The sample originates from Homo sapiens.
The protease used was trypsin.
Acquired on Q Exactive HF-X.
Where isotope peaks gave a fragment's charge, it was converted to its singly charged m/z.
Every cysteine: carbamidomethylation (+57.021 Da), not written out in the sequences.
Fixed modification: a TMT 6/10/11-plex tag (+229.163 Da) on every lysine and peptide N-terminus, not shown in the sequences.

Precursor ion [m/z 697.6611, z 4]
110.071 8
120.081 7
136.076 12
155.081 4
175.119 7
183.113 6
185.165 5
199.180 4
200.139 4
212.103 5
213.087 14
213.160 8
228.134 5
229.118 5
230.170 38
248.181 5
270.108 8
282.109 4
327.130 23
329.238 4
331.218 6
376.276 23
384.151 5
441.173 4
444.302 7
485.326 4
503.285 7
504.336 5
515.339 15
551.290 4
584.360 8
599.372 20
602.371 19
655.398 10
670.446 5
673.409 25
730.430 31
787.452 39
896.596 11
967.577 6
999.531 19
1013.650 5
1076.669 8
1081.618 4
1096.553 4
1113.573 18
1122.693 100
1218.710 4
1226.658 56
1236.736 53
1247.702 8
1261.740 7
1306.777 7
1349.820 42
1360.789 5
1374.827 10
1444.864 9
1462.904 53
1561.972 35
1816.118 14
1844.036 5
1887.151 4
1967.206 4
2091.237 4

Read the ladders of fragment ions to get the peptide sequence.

Precursor m/z = 697.6611, charge = 4+, neutral mass = 2786.615 Da.

In the y series, reading runs from the C-terminus and begins at water plus a proton (19.018):
y1 376.276: +357.258 = K(+229.16)
y3 896.596: +520.320 = a gap that could be K(+229.16) + Y
y5 1122.693: +226.097 = a gap that could be E + P
y6 1236.736: +114.043 = N
y7 1349.820: +113.084 = L/I
y8 1462.904: +113.084 = L/I
y9 1561.972: +99.068 = V
MH+ minus the last y ion: 1225.65 = a stretch of undetermined residues

b ladder, read from the N-terminal end, beginning with a proton (1.007):
b1 331.218: +330.211 = T with the terminal +229.16
b2 444.302: +113.084 = L/I
b3 515.339: +71.037 = A
b4 602.371: +87.032 = S
b5 673.409: +71.038 = A
b6 730.430: +57.021 = G
b7 787.452: +57.022 = G
b9 999.531: +212.079 = a gap that could be D + P
b10 1113.573: +114.042 = N
b11 1226.658: +113.085 = L/I

So far the sequence reads TLASAGG{212.079}NLVLLN{226.097}{520.320}K, with masses in place of the unread parts. L is written for L/I.

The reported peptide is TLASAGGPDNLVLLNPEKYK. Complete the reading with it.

212.079: PD, 212.080 by calculation
226.097: PE, 226.095 by calculation
520.320: K[+229.1629]Y, 520.321 by calculation
Calculated mass 2786.615 Da; observed 2786.615 Da.

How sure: confident
Peak annotations: Imm-Y at 136.076; internal-GP at 155.081; internal-LV-CO at 185.165; internal-NL-CO at 200.139; internal-NP at 212.103; internal-PD at 213.087; internal-LV at 213.160; internal-NL at 228.134; cleaved tag at 230.170; internal-GPD at 270.108; internal-PDN at 327.130; b1 at 331.218; y1 at 376.276; internal-GPDN at 384.151; b2 at 444.302; b3 at 515.339; b4-H2O at 584.360; b4 at 602.371; b5-H2O at 655.398; b5 at 673.409; b6 at 730.430; b7 at 787.452; y3 at 896.596; b9 at 999.531; b10-NH3 at 1096.553; b10 at 1113.573; y5 at 1122.693; b11 at 1226.658; y6 at 1236.736; y7 at 1349.820; y8 at 1462.904; y9 at 1561.972